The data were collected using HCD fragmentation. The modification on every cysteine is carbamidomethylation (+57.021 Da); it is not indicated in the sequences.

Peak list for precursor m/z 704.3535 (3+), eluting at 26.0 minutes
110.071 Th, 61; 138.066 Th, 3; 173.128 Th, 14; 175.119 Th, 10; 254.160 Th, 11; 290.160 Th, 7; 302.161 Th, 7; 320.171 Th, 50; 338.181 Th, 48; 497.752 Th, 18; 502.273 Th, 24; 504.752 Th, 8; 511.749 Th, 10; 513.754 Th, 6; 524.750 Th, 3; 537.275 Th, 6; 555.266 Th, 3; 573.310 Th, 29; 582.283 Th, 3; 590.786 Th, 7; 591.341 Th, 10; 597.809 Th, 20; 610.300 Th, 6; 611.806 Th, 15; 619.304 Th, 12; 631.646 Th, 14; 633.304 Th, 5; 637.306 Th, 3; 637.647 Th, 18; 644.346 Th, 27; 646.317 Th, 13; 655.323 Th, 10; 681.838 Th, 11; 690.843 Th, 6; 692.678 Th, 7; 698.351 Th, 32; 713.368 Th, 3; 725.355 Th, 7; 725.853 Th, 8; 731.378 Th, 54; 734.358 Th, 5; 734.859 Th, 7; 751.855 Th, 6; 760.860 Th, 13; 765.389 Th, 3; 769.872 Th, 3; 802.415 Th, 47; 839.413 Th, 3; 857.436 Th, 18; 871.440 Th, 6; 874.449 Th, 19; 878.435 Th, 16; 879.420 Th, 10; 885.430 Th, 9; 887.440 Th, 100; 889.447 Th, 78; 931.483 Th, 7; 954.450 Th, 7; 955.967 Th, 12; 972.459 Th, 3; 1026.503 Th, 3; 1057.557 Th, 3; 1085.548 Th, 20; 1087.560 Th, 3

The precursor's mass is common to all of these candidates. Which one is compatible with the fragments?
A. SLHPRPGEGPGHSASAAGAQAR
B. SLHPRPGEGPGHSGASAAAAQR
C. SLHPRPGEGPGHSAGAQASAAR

A
Matched fragment ions of the b and y series: 22 for A, 17 for B and 20 for C.

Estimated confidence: 0.99
Peak identities:
175.12: y1
502.27: y5
573.31: y6
644.35: y7
731.38: y8
802.42: y9
889.45: y10
1026.50: y11
513.75: y11^2
619.30: y14^2
760.86: y17^2
887.44: y19^2
955.97: y20^2
637.65: y20^3
338.18: b3
591.34: b5
874.45: b8
1085.55: b11
611.81: b12^2
655.32: b13^2
690.84: b14^2
734.36: b15^2
769.87: b16^2
713.37: y8-18
871.44: y10-18
504.75: y11-18^2
582.28: y13-17^2
610.30: y14-18^2
751.86: y17-18^2
878.44: y19-18^2
320.17: b3-18
646.32: b13-18^2
681.84: b14-18^2
725.36: b15-18^2
173.13: a2
1057.56: a11
698.35: precursor-18^3
254.16: int PR
537.28: int PRPGE
110.07: immonium H
725.85: b15-18^2 isotope
734.86: b15^2 isotope